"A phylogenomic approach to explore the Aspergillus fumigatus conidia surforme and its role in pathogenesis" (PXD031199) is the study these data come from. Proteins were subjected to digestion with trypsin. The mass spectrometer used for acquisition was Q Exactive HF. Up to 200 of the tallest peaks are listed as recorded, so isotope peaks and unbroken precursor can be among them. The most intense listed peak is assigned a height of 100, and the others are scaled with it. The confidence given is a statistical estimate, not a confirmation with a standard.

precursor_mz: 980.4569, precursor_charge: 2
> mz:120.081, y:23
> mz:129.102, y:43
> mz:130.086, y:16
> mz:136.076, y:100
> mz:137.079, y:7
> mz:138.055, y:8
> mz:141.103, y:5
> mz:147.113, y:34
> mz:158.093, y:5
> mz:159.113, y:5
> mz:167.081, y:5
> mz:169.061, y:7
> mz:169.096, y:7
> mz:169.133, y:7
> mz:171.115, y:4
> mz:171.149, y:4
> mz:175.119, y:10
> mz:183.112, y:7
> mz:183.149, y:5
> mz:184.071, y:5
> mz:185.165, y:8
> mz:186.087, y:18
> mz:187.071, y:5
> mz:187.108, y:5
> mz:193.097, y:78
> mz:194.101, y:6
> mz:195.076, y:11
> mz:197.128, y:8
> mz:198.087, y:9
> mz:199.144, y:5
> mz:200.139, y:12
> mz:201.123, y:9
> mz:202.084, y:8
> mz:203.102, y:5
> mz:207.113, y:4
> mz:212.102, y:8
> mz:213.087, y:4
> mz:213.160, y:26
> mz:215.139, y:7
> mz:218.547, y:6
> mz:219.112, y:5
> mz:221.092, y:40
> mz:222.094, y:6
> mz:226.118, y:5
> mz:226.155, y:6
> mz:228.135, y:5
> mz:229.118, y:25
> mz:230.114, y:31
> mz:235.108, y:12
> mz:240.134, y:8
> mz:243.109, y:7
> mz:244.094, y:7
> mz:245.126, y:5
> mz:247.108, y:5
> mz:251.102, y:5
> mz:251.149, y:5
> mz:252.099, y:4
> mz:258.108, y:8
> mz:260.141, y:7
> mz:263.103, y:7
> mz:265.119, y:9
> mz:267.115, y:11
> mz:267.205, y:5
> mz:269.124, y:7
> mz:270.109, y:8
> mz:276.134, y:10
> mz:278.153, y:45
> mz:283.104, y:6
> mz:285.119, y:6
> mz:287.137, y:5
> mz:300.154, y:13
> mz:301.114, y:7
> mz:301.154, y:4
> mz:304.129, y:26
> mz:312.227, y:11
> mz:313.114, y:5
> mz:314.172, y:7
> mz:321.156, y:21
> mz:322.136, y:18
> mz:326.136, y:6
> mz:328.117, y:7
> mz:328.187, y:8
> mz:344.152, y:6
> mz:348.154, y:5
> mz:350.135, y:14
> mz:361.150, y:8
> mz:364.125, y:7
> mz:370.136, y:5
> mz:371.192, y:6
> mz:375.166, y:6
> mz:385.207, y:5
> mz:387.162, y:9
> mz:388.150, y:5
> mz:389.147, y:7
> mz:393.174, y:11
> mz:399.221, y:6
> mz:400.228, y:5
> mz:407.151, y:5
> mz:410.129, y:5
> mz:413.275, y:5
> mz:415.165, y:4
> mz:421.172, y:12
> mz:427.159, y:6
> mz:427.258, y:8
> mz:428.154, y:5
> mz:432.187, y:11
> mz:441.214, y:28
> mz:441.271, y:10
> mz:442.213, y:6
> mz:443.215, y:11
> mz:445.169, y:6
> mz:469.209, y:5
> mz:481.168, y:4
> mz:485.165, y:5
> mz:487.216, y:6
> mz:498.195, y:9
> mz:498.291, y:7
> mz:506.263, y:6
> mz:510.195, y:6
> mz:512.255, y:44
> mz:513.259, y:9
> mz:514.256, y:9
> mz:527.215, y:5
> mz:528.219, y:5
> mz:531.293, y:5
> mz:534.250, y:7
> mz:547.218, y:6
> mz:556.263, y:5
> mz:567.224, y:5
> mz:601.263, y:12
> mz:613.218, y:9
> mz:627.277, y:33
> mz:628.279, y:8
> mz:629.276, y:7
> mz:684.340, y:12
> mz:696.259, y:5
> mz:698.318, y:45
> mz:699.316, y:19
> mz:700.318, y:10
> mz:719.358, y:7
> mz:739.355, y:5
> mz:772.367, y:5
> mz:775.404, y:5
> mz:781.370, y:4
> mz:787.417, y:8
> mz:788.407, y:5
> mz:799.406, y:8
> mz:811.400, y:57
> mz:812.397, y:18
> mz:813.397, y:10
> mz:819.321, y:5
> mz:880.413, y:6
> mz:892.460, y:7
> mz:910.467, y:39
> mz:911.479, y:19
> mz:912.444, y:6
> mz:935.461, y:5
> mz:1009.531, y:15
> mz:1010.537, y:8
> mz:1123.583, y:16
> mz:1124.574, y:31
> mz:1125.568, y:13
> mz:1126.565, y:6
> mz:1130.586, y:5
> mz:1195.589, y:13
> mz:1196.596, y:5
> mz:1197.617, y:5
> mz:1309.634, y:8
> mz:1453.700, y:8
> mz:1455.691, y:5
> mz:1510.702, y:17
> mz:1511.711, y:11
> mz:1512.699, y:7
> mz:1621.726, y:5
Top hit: GYTQGGSNADVVLADAYMK (very strong)
Modified residues: none
Molecular formula: C84H130N22O30S
Calculated monoisotopic mass: 1958.9044 Da
Backbone bonds with an ion: 16 of 18
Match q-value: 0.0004
Measured neutral mass: 1958.899 Da
Order not fixed by the main ion series: G1-Y2, G6-S7
Assignments: 129.102 is y(1)-H2O | 130.086 is y(1)-NH3 | 136.076 is imm Y | 137.079 is imm Y 13C | 147.113 is y(1) | 158.093 is internal QG-CO | 171.149 is internal VV-CO | 184.071 is internal SN-H2O | 185.165 is internal VL-CO | 186.087 is internal QG | 187.071 is internal AD | 193.097 is a(2) | 194.101 is a(2) 13C | 199.144 is internal VV | 202.084 is internal SN | 207.113 is internal AY-CO | 212.102 is internal TQ-H2O | 213.160 is internal VL | 221.092 is b(2) | 222.094 is b(2) 13C | 230.114 is internal TQ | 235.108 is internal AY | 243.109 is internal QGG | 247.108 is internal YT-H2O | 258.108 is internal ADA | 260.141 is y(2)-H2O | 265.119 is internal YT | 269.124 is internal TQG-H2O | 278.153 is y(2) | 287.137 is internal TQG | 300.154 is internal LAD | 301.114 is internal NAD | 304.129 is b(3)-H2O | 312.227 is internal VVL | 314.172 is internal DVV | 322.136 is b(3) | 350.135 is internal DAY | 371.192 is internal LADA | 375.166 is internal YTQ-H2O | 385.207 is internal ADVV | 393.174 is internal YTQ | 399.221 is internal VLAD | 421.172 is internal ADAY | 432.187 is b(4)-H2O | 441.214 is y(3) | 442.213 is y(3) 13C | 512.255 is y(4) | 513.259 is y(4) 13C | 547.218 is b(6)-NH3 | 627.277 is y(5) | 628.279 is y(5) 13C | 698.318 is y(6) | 699.316 is y(6) 13C | 700.318 is y(6) 13C2 | 811.400 is y(7) | 812.397 is y(7) 13C | 813.397 is y(7) 13C2 | 819.321 is b(9)-NH3 | 892.460 is y(8)-H2O | 910.467 is y(8) | 1009.531 is y(9) | 1010.537 is y(9) 13C | 1124.574 is y(10) | 1125.568 is y(10) 13C | 1126.565 is y(10) 13C2 | 1195.589 is y(11) | 1196.596 is y(11) 13C | 1309.634 is y(12) | 1453.700 is y(14) | 1510.702 is y(15) | 1511.711 is y(15) 13C | 1621.726 is y(16)-NH3